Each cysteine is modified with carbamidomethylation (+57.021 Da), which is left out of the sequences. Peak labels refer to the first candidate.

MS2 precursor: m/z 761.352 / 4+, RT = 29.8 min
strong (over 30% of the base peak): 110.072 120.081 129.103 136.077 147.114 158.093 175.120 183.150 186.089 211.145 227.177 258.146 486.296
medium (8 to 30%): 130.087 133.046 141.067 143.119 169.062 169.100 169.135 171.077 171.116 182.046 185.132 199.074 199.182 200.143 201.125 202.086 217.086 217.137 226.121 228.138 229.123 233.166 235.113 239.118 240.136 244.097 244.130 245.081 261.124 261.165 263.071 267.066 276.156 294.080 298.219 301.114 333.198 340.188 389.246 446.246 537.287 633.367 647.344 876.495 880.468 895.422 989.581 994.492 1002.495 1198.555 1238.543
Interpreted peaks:
y1: 147.11
y2: 276.16
y3: 389.25
y4: 486.30
y5: 633.37
y7: 876.50
y8: 989.58
y18^2+: 1002.50
b2: 186.09
b3: 301.11
y1-H2O: 129.10
y1-NH3: 130.09
y2-H2O: 258.15
b2-NH3: 169.06
a2: 158.09
int. PL-CO: 183.15
int. PL: 211.15
int. DK: 244.13
int. DM(ox): 263.07
int. PLE: 340.19
imm(H): 110.07
imm(F): 120.08
imm(Y): 136.08
Potential peptides: {"NADM(ox)SNDM(ox)QDDAVHTAAYALDKFPLEK": "probable"}
Modified residues: oxidation on M4 and oxidation on M8
Explained intensity: 57%
From protein: Dynein light chain (CLF_108369, G7YRK2)
Residues: 10-36
Neutral mass: 3041.379 Da

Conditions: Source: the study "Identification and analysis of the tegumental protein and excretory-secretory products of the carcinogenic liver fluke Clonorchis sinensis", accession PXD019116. The study's record names Rattus norvegicus and Clonorchis sinensis. The sample: time: adult stage. The proteins had been digested by trypsin. Which instrument? LTQ Orbitrap Elite.